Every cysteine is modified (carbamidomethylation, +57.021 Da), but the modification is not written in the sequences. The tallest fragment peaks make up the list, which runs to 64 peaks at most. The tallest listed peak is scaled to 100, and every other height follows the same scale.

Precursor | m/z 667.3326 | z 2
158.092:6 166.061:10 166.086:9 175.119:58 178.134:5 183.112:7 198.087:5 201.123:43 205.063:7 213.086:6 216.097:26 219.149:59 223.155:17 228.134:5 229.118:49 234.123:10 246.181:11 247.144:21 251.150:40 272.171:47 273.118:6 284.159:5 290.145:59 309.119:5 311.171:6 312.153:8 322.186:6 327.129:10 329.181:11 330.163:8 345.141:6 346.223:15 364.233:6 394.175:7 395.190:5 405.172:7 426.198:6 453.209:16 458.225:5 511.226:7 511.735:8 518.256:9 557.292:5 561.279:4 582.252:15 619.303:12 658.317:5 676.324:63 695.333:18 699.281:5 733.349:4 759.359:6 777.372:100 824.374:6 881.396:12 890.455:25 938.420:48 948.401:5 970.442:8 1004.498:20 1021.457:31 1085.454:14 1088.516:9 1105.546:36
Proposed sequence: VETNLTGTLDDR - 0.99
Theoretical neutral mass: 1332.6521 Da | Error: -1.1 ppm | Intensity explained: 55% | Cleavages seen: 10 of 11 | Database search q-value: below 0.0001 | Protein's organism: Ruegeria pomeroyi | Neutral mass: 1332.651 Da
Peaks accounted for: 158.092: y1-NH3+, 175.119: y1+, 198.087: TN-H2O internal, 201.123: a2+, 216.097: TN internal, 228.134: NL internal, 229.118: b2+, 273.118: y2-NH3+, 290.145: y2+, 311.171: TNL-H2O internal, 312.153: b3-H2O+, 327.129: ETN-H2O internal, 329.181: TNL internal, 330.163: b3+, 345.141: ETN internal, 405.172: y3+, 426.198: b4-H2O+, 458.225: ETNL internal, 518.256: y4+, 557.292: b5+, 619.303: y5+, 676.324: y6+, 759.359: y7-H2O+, 777.372: y7+, 890.455: y8+, 1004.498: y9+, 1088.516: y10-NH3+, 1105.546: y10+
Probable second peptide in the scan: FVM[Oxidation]GGELEYDR, 2+, precursor 666.30. Ions: 247.144: b2+, 453.209: y3+, 582.252: y4+, 695.333: y5+, 824.374: y6+, 881.396: y7+, 938.420: y8+, 1085.454: y9+

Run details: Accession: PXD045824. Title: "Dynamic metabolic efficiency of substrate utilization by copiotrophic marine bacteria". Species listed for the study: Alteromonas macleodii and Ruegeria pomeroyi DSS-3. Sample conditions: strain: DSS-3; material: cells; medium: acetate. The digestion used trypsin. Which instrument? Orbitrap Fusion.